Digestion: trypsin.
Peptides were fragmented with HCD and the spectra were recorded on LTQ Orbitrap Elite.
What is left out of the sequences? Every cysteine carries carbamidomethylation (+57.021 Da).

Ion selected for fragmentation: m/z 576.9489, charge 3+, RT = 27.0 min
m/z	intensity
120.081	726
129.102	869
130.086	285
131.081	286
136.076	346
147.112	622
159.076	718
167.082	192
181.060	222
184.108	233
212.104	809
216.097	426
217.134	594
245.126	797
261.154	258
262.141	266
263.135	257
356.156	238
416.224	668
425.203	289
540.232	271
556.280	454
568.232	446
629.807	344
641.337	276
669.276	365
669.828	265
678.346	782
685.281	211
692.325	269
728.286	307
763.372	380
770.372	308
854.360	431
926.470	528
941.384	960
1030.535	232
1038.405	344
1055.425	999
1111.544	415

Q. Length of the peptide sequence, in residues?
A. 17 residues in total.

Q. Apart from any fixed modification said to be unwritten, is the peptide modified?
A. None.

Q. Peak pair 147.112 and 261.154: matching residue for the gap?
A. Gap of 114.042 observed, consistent with residue mass 114.043 for asparagine (N).

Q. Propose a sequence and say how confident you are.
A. TGSQPFGQGVEHATANK
Est. probability: 0.99

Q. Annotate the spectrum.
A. 147.11 = y1, 261.15 = y2, 131.08 = y2 2+, 641.34 = y6, 770.37 = y7, 926.47 = y9, 1111.54 = y11, 556.28 = y11 2+, 629.81 = y12 2+, 678.35 = y13 2+, 159.08 = b2, 129.10 = y1-H2O, 130.09 = y1-NH3, 669.83 = y13-NH3 2+, 356.16 = b4-H2O, 120.08 = immonium F

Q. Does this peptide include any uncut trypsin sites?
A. Count: 0.

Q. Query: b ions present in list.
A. b2.

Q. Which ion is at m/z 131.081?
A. The annotation at m/z 131.081 is y2 2+, which stands for the last 2 residues (NK), charge 2+.

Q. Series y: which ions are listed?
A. y1, y2, y6, y7, y9, y11, y12 and y13.